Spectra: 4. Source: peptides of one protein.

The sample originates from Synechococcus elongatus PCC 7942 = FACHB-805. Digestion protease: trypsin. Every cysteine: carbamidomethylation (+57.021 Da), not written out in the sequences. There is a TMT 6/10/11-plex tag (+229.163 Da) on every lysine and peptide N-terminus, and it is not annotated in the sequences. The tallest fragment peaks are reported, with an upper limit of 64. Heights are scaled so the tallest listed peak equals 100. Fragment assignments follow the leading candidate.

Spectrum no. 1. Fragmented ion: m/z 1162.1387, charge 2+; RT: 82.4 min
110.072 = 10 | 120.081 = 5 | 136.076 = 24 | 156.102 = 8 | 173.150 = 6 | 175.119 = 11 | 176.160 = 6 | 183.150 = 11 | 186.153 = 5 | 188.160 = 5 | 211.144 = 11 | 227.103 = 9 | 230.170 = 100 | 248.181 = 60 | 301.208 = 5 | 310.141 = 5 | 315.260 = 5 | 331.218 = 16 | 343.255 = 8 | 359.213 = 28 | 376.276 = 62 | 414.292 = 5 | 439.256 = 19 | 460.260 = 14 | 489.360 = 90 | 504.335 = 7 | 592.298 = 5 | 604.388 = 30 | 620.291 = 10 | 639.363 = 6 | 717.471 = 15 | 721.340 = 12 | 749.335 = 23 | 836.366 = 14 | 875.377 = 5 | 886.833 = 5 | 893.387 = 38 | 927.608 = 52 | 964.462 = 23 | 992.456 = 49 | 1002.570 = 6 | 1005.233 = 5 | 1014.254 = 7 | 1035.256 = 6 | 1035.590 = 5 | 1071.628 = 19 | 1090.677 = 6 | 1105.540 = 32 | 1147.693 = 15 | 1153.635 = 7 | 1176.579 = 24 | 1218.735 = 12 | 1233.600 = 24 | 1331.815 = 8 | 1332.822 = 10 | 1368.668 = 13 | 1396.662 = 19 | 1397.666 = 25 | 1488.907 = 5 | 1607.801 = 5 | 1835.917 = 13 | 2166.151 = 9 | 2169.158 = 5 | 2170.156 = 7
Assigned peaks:
376.276 → y1 +K
489.360 → y2 +I
604.388 → y3 +D
717.471 → y4 +I
927.608 → y6 +PL
1090.677 → y7 +Y
1147.693 → y8 +G
1218.735 → y9 +A
1331.815 → y10 +L
359.213 → b1 +E
460.260 → b2 +T
620.291 → b3 +C
749.335 → b4 +E
836.366 → b5 +S
893.387 → b6 +G
992.456 → b7 +V
1105.540 → b8 +L
1176.579 → b9 +A
1233.600 → b10 +G
1396.662 → b11 +Y
875.377 → b6-18
331.218 → a1
592.298 → a3
721.340 → a4
964.462 → a7
1368.668 → a11
183.150 → internal-PL-28
211.144 → internal-PL
439.256 → internal-PLID
136.076 → immonium Y
230.170 → intact tag
1332.822 → y10 isotope
1397.666 → b11 isotope
Proposed peptide: ETCESGVLAGYPLIDIK
Chance of being right: 99%
Close rivals: -

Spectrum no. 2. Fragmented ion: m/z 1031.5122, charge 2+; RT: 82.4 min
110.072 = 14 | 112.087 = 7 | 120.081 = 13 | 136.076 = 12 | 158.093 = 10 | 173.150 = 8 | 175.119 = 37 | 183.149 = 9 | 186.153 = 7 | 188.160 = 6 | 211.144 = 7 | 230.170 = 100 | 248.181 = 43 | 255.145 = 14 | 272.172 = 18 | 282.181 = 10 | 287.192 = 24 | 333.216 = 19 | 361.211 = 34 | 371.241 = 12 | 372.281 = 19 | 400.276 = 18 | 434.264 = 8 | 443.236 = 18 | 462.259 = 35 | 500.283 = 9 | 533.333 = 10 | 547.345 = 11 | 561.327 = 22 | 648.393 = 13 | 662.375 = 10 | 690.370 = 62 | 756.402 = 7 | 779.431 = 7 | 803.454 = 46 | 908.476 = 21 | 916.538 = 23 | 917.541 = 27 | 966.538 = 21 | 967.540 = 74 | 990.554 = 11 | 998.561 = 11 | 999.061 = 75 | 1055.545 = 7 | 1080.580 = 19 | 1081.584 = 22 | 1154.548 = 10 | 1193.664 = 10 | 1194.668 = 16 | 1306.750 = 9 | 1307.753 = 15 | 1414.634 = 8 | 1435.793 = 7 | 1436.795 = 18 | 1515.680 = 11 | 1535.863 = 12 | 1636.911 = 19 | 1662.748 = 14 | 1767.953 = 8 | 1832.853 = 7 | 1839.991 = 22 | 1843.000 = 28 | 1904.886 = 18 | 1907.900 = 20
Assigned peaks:
175.119 → y1 +R
272.172 → y2 +P
371.241 → y3 +V
500.283 → y4 +E
1154.548 → y9
1414.634 → y11 +ME
1515.680 → y12 +T
1662.748 → y13 +F
287.192 → b1 +G
400.276 → b2 +I
547.345 → b3 +F
648.393 → b4 +T
779.431 → b5 +M
908.476 → b6 +E
1055.545 → b7 +F
158.093 → y1-17
255.145 → y2-17
372.281 → a2
112.087 → immonium R-17
120.081 → immonium F
136.076 → immonium Y
230.170 → intact tag
Proposed peptide: GIFTMEFSQYEEVPR
Chance of being right: 99%
Close rivals: -
Apparently also in the isolation window: MTVELINPIAIEQGM[+15.9949]R [z=2] - b2 462.259, b3 561.327, b4 690.370, b5 803.454, b6 916.538

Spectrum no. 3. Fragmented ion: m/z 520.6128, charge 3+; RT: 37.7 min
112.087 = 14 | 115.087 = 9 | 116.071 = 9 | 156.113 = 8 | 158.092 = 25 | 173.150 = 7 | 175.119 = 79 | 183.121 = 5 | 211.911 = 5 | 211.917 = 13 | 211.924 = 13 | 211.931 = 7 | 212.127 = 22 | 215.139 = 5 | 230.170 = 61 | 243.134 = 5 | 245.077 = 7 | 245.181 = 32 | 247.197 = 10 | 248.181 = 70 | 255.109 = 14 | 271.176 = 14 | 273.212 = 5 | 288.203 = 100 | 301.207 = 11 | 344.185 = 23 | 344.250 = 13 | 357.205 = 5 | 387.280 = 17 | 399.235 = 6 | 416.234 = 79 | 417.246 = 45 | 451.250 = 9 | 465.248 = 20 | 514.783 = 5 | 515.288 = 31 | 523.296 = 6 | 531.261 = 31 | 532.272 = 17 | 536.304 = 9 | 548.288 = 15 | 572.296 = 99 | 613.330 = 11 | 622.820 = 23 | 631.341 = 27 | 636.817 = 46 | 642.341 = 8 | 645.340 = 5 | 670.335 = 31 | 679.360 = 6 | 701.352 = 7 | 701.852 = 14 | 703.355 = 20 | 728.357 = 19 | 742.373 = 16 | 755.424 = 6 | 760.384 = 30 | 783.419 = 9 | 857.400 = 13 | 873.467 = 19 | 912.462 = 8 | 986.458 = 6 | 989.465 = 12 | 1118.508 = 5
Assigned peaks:
175.119 → y1 +R
288.203 → y2 +L
417.246 → y3 +E
532.272 → y4 +D
631.341 → y5 +V
760.384 → y6 +E
873.467 → y7 +I
515.288 → y8(2+) +R
301.207 → b1 +A
416.234 → b2 +D
531.261 → b3 +D
344.185 → b4(2+) +R
465.248 → b6(2+) +IE
514.783 → b7(2+) +V
572.296 → b8(2+) +D
636.817 → b9(2+) +E
158.092 → y1-17
271.176 → y2-17
399.235 → y3-18
613.330 → y5-18
742.373 → y6-18
670.335 → b4-17
783.419 → b5-17
912.462 → b6-17
273.212 → a1
215.139 → internal-IE-28
243.134 → internal-IE
245.077 → internal-DE
112.087 → immonium R-17
230.170 → intact tag
Proposed peptide: ADDRIEVDELR
Chance of being right: 99%
Close rivals: -

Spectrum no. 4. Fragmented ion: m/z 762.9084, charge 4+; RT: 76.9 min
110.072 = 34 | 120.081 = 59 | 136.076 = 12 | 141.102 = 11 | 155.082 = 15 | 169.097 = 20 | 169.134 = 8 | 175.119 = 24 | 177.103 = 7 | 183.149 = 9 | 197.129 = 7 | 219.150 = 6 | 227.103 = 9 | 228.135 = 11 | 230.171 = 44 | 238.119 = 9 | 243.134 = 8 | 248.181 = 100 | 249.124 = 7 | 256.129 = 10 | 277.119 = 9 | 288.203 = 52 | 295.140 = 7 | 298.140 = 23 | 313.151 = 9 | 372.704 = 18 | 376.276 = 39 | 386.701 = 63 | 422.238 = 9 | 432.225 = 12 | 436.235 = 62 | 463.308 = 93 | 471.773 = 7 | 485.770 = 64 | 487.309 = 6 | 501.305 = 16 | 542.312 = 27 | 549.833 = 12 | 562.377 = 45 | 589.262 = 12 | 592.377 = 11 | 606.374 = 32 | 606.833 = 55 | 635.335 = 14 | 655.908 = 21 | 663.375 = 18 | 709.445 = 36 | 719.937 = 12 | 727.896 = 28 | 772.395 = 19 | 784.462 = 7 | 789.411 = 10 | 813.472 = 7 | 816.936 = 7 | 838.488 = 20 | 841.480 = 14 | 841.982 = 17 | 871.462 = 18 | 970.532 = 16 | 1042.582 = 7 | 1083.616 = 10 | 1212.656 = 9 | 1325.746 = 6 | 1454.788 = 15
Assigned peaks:
376.276 → y1 +K
463.308 → y2 +S
562.377 → y3 +V
709.445 → y4 +F
838.488 → y5 +E
1042.582 → y7 +GF
635.335 → b4
772.395 → b5 +H
386.701 → b5(2+)
871.462 → b6 +V
436.235 → b6(2+)
970.532 → b7 +V
485.770 → b7(2+)
1083.616 → b8 +I
542.312 → b8(2+)
1212.656 → b9 +E
606.833 → b9(2+)
1325.746 → b10 +L
663.375 → b10(2+)
1454.788 → b11 +E
727.896 → b11(2+)
789.411 → y13-17(2+)
141.102 → internal-PA-28
155.082 → internal-PG
169.097 → internal-PA
227.103 → internal-EP
238.119 → internal-PGT-18
243.134 → internal-IE
249.124 → internal-FE-28
256.129 → internal-PGT
277.119 → internal-FE
298.140 → internal-EPA
313.151 → internal-PGTG
589.262 → internal-PGTGFE
110.072 → immonium H
120.081 → immonium F
136.076 → immonium Y
230.171 → intact tag
Proposed peptide: GQYGHVVIELEPAEPGTGFEFVSK
Chance of being right: 99%
Close rivals: -

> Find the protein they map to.
Elongation factor G (fusA, Q31PV4).

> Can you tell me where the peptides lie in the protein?
ADDRIEVDELR (360-370), GQYGHVVIELEPAEPGTGFEFVSK (504-527), ETCESGVLAGYPLIDIK (547-563), GIFTMEFSQYEEVPR (666-680).

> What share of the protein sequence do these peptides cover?
10%, that is 67 of 694 residues.